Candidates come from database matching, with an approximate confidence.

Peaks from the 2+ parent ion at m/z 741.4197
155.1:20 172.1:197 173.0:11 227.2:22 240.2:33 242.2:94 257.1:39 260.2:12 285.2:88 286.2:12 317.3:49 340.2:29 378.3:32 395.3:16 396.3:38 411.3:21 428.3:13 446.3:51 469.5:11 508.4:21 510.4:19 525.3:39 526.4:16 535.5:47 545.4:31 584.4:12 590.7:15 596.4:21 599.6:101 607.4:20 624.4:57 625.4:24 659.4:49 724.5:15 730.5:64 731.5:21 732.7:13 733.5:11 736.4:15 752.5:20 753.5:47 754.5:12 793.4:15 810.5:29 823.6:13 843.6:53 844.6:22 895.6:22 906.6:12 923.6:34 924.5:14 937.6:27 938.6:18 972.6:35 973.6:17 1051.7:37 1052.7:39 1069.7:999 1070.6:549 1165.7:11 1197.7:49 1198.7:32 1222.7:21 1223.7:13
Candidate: GNLKPEIANVEGLK (99%)
Modifications: none; Monoisotopic mass: 1480.8249 Da; Error: -0.1 ppm; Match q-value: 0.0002; Neutral mass: 1480.825 Da
What each peak is:
155.1 b2-NH3
172.1 b2
242.2 y2-H2O
260.2 y2
285.2 b3
317.3 y3
396.3 b4-NH3
446.3 y4
535.5 y10++
545.4 y5
599.6 y11++
659.4 y6
730.5 y7
731.5 y7 isotope
752.5 b7
843.6 y8
844.6 y8 isotope
937.6 b9
938.6 b9 isotope
972.6 y9
973.6 y9 isotope
1051.7 y10-H2O
1052.7 y10-NH3
1069.7 y10
1070.6 y10 isotope
1165.7 b11
1197.7 y11
1198.7 y11 isotope
1222.7 b12
1223.7 b12 isotope

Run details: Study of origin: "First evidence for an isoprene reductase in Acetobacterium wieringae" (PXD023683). Recorded for this sample: organism: enrichment culture (Acetobacterium wieringae and Comamonas sp.); material: cells; medium: H2/bicarbonate minimal medium; treatment: no isoprene; time: 10 days. Peptides were generated by digestion with trypsin. Instrument: Orbitrap Fusion Lumos (fragmentation by HCD). Fragment masses are of low resolution, good to about 0.5 m/z.